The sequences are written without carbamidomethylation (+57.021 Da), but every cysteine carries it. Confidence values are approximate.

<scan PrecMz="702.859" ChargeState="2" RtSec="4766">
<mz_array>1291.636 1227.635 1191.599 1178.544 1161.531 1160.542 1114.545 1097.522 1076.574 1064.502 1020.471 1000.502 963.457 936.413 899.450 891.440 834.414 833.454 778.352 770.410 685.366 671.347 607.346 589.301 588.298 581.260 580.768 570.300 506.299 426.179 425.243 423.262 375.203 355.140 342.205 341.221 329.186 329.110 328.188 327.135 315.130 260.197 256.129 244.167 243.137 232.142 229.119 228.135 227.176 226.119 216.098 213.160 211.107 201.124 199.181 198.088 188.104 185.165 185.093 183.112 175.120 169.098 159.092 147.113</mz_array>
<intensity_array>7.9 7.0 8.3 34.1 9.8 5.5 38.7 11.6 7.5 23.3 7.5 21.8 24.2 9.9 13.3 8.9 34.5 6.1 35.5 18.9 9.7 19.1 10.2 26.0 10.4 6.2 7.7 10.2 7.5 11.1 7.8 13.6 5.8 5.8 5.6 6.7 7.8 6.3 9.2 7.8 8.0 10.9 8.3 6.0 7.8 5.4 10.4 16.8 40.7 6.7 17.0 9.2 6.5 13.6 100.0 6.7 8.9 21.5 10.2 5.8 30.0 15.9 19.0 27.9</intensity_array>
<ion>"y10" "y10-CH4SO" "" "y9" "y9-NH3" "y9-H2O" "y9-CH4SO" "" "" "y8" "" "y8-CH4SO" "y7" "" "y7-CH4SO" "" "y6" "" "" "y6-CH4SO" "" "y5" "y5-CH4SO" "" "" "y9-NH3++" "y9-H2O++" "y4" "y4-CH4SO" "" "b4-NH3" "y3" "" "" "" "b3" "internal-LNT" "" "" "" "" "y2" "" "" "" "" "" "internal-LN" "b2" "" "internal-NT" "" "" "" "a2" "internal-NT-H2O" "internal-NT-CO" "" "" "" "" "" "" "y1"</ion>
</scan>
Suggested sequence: ILNTEYTM[Oxidation]YLK (very strong, 99%)
Chemical formula: C64H101N13O20S
Calculated monoisotopic mass: 1403.7007 Da
Explained intensity: 60%
Backbone bonds with an ion: 10 of 10
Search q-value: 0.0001
Neutral mass: 1403.703 Da
Order not fixed by the main ion series: none

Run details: This sample is of Bombyx mori origin. Sample details: material: whole animal; time: pupa, day 3 post-pupation; stage: pupa. Enzyme: trypsin. Fragment spectra were generated by HCD and measured on Orbitrap Exploris 480.